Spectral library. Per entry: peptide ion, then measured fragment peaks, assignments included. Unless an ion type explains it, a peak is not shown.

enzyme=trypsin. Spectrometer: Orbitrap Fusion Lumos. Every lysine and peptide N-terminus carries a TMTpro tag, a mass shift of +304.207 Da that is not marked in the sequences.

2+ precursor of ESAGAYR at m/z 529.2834
peak 136.075 / 39 imm(Y)
peak 175.119 / 72 y1
peak 287.134 / 10 int. SAGA
peak 321.155 / 43 y2-NH3
peak 338.182 / 13 y2
peak 392.193 / 9 y3-NH3
peak 409.218 / 6 y3
peak 434.256 / 23 b1
peak 449.213 / 12 y4-NH3
peak 466.242 / 13 y4
peak 520.279 / 11 p-H2O(2+)
peak 521.289 / 16 b2
peak 537.275 / 16 y5
peak 564.330 / 6 a3
peak 574.316 / 5 b3-H2O
peak 592.326 / 15 b3
peak 607.281 / 12 y6-NH3
peak 624.310 / 88 y6
peak 649.347 / 75 b4
peak 692.388 / 24 a5
peak 720.384 / 100 b5
Confidence: confident, 99%

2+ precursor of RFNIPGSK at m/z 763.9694
peak 305.215 / 17 whole tag
peak 451.319 / 17 y1
peak 461.314 / 29 b1
peak 692.426 / 70 y4
peak 705.400 / 32 b3-NH3
peak 722.426 / 14 b3
peak 754.957 / 15 p-H2O(2+)
peak 755.454 / 100 p-NH3(2+)
peak 807.516 / 46 a4
peak 818.486 / 50 b4-NH3
peak 835.510 / 29 b4
peak 919.559 / 11 y6
peak 1076.611 / 17 b7
Confidence: confident, 98%

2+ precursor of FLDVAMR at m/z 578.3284
peak 175.119 / 28 y1
peak 289.133 / 13 y2-NH3
peak 305.215 / 10 whole tag
peak 306.159 / 4 y2
peak 328.187 / 2 int. LDV
peak 360.170 / 7 y3-NH3
peak 377.197 / 5 y3
peak 424.287 / 3 a1
peak 452.284 / 9 b1
peak 459.238 / 5 y4-NH3
peak 476.264 / 100 y4
peak 565.367 / 7 b2
peak 591.291 / 4 y5
peak 680.394 / 65 b3
peak 704.377 / 8 y6
peak 779.462 / 21 b4
peak 850.499 / 23 b5
Confidence: confident, 99%